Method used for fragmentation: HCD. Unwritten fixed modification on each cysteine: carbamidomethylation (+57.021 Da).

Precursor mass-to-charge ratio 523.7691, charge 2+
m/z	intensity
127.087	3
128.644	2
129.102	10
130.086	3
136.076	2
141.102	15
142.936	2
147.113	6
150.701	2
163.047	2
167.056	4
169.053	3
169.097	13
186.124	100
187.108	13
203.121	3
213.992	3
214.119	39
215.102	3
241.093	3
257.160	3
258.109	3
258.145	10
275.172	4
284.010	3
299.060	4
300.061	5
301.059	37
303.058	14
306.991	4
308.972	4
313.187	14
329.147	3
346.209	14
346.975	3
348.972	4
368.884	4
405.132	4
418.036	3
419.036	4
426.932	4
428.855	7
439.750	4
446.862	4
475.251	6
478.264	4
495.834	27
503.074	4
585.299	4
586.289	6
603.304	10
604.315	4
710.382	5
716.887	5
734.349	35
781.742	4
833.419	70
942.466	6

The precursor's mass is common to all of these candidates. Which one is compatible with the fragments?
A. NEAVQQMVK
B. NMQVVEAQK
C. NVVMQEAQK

(C)

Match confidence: confident, 99%
Assignments: 147.11 = y(1), 275.17 = y(2), 346.21 = y(3), 475.25 = y(4), 603.30 = y(5), 734.35 = y(6), 833.42 = y(7), 214.12 = b(2), 313.19 = b(3), 129.10 = y(1)-H2O, 130.09 = y(1)-NH3, 257.16 = y(2)-H2O, 258.15 = y(2)-NH3, 585.30 = y(5)-H2O, 586.29 = y(5)-NH3, 186.12 = a(2), 258.11 = internal QE, 329.15 = internal QEA